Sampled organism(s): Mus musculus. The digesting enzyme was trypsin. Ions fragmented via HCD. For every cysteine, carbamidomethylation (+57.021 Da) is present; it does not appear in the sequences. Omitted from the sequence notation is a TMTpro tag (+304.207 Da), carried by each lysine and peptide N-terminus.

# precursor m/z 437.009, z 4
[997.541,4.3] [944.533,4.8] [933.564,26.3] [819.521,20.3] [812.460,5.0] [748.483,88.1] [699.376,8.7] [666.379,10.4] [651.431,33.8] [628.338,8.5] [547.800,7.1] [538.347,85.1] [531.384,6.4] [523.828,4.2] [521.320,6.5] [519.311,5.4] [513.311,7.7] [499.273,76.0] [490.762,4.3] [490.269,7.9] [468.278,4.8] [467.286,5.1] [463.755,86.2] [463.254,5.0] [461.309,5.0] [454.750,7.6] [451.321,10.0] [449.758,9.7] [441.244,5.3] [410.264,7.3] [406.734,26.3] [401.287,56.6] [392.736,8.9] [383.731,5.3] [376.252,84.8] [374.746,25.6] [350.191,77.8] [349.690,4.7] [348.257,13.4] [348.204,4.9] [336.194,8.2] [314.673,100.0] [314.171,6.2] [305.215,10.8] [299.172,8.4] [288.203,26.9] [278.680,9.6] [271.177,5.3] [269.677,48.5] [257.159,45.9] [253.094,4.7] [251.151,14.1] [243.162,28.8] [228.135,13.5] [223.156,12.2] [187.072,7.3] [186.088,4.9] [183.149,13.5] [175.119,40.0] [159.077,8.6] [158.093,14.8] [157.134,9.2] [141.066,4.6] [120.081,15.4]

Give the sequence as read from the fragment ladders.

From precursor m/z 437.009 and charge 4+, the neutral mass comes to 1744.007 Da.

y ladder from the C-terminus, baseline water + proton = 19.018:
y1 175.119: +156.101 = R
y2 288.203: +113.084 = L/I
y3 401.287: +113.084 = L/I
y4 538.347: +137.060 = H
y5 651.431: +113.084 = L/I
y6 748.483: +97.052 = P
y7 819.521: +71.038 = A
y8 933.564: +114.043 = N
Taking the last y ion from MH+ leaves 811.45 = an unresolved gap

b fragments, read from the N-terminus, starting with one proton (1.007):
b1 376.252: +375.245 = A with the terminal +304.21
b2 513.311: +137.059 = H
b3 628.338: +115.027 = D
b4 699.376: +71.038 = A
b5 812.460: +113.084 = L/I
b7 997.541: +185.081 = tentatively A + N, or G + Q, order unknown

Match: AHDALNAPLHILR, calculated mass 1744.007 Da. Note that the steps do not separate L from I.

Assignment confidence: confident
Peak labels:
158.093,y1-NH3
159.077,int DA-CO
175.119,y1
186.088,int NA
187.072,int DA
223.156,int LH-CO
228.135,int LN
251.151,int LH
253.094,int HD
257.159,b2++
269.677,y4++
271.177,y2-NH3
288.203,y2
299.172,int ALN
305.215,tag ion
314.673,b3++
348.204,int PLH
348.257,a1
350.191,b4++
374.746,y6++
376.252,b1
401.287,y3
406.734,b5++
410.264,y7++
454.750,b6-H2O++
463.755,b6++
467.286,y8++
490.269,b7-H2O++
490.762,b7-NH3++
499.273,b7++
513.311,b2
521.320,y4-NH3
523.828,y9++
538.347,y4
547.800,b8++
628.338,b3
651.431,y5
699.376,b4
748.483,y6
812.460,b5
819.521,y7
933.564,y8
997.541,b7